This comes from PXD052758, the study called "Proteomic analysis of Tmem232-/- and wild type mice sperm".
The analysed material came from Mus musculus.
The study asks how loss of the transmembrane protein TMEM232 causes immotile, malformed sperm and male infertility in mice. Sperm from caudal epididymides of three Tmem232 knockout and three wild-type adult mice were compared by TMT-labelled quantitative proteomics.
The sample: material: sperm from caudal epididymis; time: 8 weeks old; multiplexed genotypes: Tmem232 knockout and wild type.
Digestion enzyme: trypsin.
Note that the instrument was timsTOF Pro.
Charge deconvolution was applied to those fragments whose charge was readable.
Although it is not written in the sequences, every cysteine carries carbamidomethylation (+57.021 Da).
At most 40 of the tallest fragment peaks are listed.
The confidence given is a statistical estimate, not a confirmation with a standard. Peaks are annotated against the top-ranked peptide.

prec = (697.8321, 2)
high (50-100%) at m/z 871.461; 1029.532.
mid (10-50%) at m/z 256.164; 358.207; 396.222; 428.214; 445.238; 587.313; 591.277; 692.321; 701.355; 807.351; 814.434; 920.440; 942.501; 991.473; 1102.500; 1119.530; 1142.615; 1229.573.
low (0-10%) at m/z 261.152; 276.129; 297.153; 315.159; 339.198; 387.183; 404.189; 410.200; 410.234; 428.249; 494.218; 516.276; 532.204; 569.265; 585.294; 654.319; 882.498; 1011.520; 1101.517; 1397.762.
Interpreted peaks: y(4)+ 591.277 | y(5)+ 692.321 | y(6)+ 807.351 | y(7)+ 920.440 | y(8)+ 991.473 | b(2)+ 276.129 | b(3)+ 404.189 | b(9)+ 1119.530 | y(3)-H2O+ 387.183 | y(10)-H2O+ 1229.573 | b(9)-H2O+ 1101.517 | b(9)-NH3+ 1102.500 | int QAID 428.214 | int DTWE 532.204
Best candidate: FQQAIDTWEEK [secure, 99%]
Monoisotopic mass: 1393.6514 Da; Organism: Mus musculus; Observed mass: 1393.650 Da; Residues the ladder does not order: F1-Q2, W8-E9, E10-K11